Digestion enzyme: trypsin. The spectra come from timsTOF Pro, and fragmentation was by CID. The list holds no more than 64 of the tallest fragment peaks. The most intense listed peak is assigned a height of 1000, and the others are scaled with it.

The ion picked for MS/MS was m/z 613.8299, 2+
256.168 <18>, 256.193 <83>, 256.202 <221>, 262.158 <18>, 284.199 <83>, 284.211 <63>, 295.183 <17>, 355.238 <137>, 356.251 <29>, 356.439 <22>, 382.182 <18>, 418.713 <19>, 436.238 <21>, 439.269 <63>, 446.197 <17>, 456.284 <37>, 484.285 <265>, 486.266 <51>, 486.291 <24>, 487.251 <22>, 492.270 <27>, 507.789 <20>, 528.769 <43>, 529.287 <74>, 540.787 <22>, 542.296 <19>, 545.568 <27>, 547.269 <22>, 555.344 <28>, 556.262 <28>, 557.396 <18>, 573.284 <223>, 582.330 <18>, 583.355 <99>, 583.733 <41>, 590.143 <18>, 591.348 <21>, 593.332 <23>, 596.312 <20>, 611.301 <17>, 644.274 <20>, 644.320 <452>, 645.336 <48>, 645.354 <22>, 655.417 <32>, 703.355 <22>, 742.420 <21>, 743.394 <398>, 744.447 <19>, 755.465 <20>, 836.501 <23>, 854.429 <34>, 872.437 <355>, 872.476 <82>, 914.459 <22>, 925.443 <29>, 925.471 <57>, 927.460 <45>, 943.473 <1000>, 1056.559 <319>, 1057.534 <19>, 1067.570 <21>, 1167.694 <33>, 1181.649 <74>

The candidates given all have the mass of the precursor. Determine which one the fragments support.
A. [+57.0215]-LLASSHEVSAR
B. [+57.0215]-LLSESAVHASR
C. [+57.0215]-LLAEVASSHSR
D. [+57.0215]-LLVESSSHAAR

[+57.0215]-LLAEVASSHSR (C).

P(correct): 90%
Ion assignments:
943.473: y9
644.320: y6
743.394: y7
872.437: y8
1056.559: y10
484.285: b4
573.284: y5
256.202: a2
355.238: b3
583.355: b5
284.199: b2
925.471: y9-H2O
854.429: y8-H2O
556.262: y5-NH3
382.182: y3-NH3
262.158: y2